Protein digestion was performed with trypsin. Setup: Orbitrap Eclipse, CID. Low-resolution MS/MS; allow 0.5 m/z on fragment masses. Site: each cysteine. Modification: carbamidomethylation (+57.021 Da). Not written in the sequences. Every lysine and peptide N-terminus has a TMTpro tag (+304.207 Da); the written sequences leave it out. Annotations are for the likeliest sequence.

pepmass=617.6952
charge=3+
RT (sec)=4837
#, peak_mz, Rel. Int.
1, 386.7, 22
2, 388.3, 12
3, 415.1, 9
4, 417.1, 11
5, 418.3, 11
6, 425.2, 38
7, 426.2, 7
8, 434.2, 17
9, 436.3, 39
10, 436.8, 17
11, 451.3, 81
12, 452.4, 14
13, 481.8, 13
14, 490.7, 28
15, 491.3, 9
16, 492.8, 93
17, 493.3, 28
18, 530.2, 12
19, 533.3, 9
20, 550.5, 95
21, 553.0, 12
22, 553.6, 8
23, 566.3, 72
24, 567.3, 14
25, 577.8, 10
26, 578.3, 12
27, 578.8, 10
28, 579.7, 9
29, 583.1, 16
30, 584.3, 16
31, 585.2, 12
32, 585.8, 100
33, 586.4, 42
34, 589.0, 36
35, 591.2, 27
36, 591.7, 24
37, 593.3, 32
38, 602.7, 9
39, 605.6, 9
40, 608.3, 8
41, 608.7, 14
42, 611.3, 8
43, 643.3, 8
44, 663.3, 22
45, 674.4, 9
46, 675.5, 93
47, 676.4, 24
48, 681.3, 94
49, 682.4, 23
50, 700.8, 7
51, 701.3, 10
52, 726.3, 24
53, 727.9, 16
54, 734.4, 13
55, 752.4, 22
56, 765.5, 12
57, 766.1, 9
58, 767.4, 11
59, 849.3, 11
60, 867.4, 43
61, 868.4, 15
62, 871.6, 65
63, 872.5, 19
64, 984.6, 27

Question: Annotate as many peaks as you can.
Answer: 436.3 = b(6)++; 451.3 = y(1); 452.4 = y(1) isotope; 490.7 = y(6)++; 492.8 = b(7)++; 550.5 = b(8)++; 566.3 = y(2); 567.3 = y(2) isotope; 585.8 = b(9)++; 589.0 = y(8)++; 643.3 = b(10)++; 663.3 = y(3)-H2O; 675.5 = b(4); 676.4 = b(4) isotope; 681.3 = y(3); 682.4 = y(3) isotope; 700.8 = b(11)++; 734.4 = y(4)-H2O; 752.4 = y(4); 867.4 = y(5); 868.4 = y(5) isotope; 871.6 = b(6); 872.5 = b(6) isotope; 984.6 = b(7)

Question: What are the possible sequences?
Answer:
  ISGLPVIDADDK	0.99

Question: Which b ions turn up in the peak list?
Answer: b4, b6, b7, b8, b9, b10 and b11.

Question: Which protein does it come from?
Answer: Inosine-5'-monophosphate dehydrogenase (KY5_7218, A0A291QL50), residues 35 to 46 (shared; other genes: 1).

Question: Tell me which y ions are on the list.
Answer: y1, y2, y3, y4, y5, y6 and y8.